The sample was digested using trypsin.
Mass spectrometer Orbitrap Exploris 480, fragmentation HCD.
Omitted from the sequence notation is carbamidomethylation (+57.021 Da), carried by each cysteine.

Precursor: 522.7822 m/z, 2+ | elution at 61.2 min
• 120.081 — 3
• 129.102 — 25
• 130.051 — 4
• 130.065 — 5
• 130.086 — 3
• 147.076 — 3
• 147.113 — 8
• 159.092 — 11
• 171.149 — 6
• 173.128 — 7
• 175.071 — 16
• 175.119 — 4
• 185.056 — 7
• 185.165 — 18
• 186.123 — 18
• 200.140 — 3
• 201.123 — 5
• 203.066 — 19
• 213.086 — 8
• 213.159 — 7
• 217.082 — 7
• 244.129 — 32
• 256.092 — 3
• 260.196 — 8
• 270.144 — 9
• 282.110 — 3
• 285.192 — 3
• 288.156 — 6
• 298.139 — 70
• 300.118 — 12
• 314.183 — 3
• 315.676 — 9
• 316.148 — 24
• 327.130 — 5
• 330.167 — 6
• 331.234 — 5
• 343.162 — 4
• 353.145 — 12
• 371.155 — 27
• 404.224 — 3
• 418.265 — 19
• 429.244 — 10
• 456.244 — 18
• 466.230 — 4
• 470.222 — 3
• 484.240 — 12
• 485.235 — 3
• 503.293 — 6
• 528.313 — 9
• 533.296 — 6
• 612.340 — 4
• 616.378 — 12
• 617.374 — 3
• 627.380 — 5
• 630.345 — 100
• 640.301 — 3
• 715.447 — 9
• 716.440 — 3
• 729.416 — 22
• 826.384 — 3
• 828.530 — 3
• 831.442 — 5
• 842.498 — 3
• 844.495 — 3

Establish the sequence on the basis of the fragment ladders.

Given a precursor m/z of 522.7822 and a charge of 2+, the neutral mass equals 1043.550 Da.

From a start of water plus a proton (19.018), the y ions read from the C-terminal end:
y1 147.113: +128.095 = K
y2 260.196: +113.083 = L/I
y3 331.234: +71.038 = A
y4 418.265: +87.031 = S
y5 533.296: +115.031 = D
y6 630.345: +97.049 = P
y7 729.416: +99.071 = V
y8 842.498: +113.082 = L/I
Difference between MH+ and the last y ion: 202.06 = tentatively A + M, or D + S, order unknown

Take a proton (1.007) as the start and read the b series from the N-terminus:
b2 203.066: +202.059 = tentatively A + M, or D + S, order unknown
b3 316.148: +113.082 = L/I

Result: [gap 202.059]LVPDSALK, incomplete where a mass is shown. L is written for L/I.

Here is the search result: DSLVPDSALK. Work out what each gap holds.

202.059 = DS (calculated 202.059)
Its calculated mass is 1043.550 Da, and the precursor gives 1043.550.

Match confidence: very high
Fragment annotation:
* 630.35 = y6
* 298.14 = b3-H2O
* 371.16 = int(PDSA)
* 129.10 = y1-H2O
* 316.15 = b3
* 729.42 = y7
* 203.07 = b2
* 418.27 = y4
* 185.17 = int(LV-CO)
* 175.07 = a2
* 300.12 = int(PDS)
* 484.24 = int(PDSAL)
* 315.68 = y6(2+)
* 147.11 = y1
* 260.20 = y2
* 213.09 = int(PD)
* 185.06 = b2-H2O
* 213.16 = int(LV)
* 173.13 = int(SL-CO)
* 533.30 = y5
* 288.16 = a3
* 201.12 = int(SL)
* 331.23 = y3
* 612.34 = y6-H2O
* 842.50 = y8
* 282.11 = int(PDS-H2O)
* 130.09 = y1-NH3
Apparently also in the isolation window: TDIVIVSAAR [z=2] - y1 175.12, b2 217.08, b3 330.17, y4 404.22, y5 503.29, y6 616.38, y7 715.45, y8 828.53